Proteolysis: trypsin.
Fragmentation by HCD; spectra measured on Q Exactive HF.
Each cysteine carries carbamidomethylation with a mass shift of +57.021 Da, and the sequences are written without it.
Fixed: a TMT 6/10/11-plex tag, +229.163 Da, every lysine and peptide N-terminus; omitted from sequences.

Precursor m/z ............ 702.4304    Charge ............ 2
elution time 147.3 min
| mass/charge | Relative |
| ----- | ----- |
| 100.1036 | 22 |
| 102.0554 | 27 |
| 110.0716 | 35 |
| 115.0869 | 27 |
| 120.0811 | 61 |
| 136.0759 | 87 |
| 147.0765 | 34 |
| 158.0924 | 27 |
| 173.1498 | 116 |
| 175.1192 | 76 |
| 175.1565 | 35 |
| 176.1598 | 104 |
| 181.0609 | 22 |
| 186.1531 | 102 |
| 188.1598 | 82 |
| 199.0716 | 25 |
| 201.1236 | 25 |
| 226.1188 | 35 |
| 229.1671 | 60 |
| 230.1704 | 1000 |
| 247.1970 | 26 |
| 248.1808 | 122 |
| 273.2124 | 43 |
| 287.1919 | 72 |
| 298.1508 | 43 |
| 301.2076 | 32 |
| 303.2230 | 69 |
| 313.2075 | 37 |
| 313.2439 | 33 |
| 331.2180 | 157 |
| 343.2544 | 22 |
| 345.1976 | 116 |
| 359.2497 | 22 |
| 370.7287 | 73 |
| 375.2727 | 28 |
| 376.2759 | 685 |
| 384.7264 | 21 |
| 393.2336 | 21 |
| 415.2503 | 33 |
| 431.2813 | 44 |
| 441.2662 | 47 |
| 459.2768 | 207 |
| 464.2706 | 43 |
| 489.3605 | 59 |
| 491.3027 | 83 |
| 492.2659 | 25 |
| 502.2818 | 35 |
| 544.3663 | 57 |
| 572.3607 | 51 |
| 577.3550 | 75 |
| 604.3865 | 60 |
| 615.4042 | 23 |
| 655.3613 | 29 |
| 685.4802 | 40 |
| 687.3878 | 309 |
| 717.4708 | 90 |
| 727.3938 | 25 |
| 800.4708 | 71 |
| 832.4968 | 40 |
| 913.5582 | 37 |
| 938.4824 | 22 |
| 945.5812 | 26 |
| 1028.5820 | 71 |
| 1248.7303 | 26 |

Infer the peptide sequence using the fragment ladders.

A precursor at m/z 702.4304 with charge 2+ means a neutral mass of 1402.846 Da.

y-ion ladder, read starting at the C-terminus, from H2O plus a proton (19.018):
y1 376.2759: +357.2581 = K(+229.16)
y2 491.3027: +115.0268 = D
y3 604.3865: +113.0838 = L/I
y4 717.4708: +113.0843 = L/I
y5 832.4968: +115.0260 = D
y6 945.5812: +113.0844 = L/I
The gap from the last y ion to the whole peptide (MH+) is 458.27, which corresponds to a gap that may be Q + T, after taking off the terminal +229.16 (this step gives no order)

b series read N-terminus first; origin at a proton (1.007):
b1 331.2180: +330.2107 = T with the terminal +229.16
b2 459.2768: +128.0588 = Q
b3 572.3607: +113.0839 = L/I
b4 687.3878: +115.0271 = D
b5 800.4708: +113.0830 = L/I
b6 913.5582: +113.0874 = L/I
b7 1028.5820: +115.0238 = D
Taking water and the last b ion from MH+ leaves 357.26 = K(+229.16)

The assignment is TQIDLLDK, and calculation gives its mass as 1402.844 Da. Note that the steps do not separate L from I.

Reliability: 0.99
Matched peaks: 230.1704 is cleaved tag, 303.2230 is a1, 331.2180 is b1, 359.2497 is y1-NH3, 376.2759 is y1, 431.2813 is a2, 441.2662 is b2-H2O, 459.2768 is b2, 491.3027 is y2, 544.3663 is a3, 572.3607 is b3, 604.3865 is y3, 687.3878 is b4, 717.4708 is y4, 800.4708 is b5, 832.4968 is y5, 913.5582 is b6, 945.5812 is y6, 1028.5820 is b7